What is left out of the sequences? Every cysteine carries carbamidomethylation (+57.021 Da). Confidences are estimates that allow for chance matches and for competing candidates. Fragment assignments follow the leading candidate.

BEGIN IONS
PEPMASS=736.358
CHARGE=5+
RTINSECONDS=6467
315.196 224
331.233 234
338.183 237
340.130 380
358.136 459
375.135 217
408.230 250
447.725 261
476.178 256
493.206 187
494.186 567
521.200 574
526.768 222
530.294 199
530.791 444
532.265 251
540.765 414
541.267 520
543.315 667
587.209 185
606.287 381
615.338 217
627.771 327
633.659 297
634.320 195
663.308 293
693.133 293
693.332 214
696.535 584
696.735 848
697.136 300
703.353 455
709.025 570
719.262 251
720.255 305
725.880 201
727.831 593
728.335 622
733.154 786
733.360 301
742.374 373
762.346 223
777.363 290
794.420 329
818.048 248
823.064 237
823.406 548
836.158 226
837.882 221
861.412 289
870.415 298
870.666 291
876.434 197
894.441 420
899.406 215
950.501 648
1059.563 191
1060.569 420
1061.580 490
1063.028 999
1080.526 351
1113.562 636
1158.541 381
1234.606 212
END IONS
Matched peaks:
331.23 y3 +IAK
543.32 y5 +PD
794.42 y7 +NH
950.50 y9 +GV
1113.56 y10 +Y
633.66 y16^3
1063.03 y18^2 +PE
709.03 y18^3
823.06 y21^3 +NEV
338.18 b3 +SLH
894.44 b8
447.73 b8^2
1080.53 b9 +W
540.77 b9^2
606.29 b10^2 +M
663.31 b11^2 +N
727.83 b12^2 +E
777.36 b13^2 +V
818.05 b20^3
876.43 b8-18
375.14 int MNE
762.35 int PETRYD
541.27 b9^2 iso1
728.34 b12^2 iso1
823.41 y21^3 iso1
Best hit: SLHDRSPTWMNEVPETRYDHLYGVNHPDIAK (probable)
Modified residues: none; Calculated mass: 3676.7481 Da; Intensity explained: 44%; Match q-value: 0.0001; Stretches of unproven order: S1-H3, D4-T8, P14-E15, T16-H20, G23-V24, N25-H26, P27-D28, I29-K31

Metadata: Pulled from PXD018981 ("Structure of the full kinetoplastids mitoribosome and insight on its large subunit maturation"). The study covers Leishmania tarentolae and Trypanosoma cruzi cruzi. The proteins were cleaved with trypsin. The spectra were recorded on Q Exactive.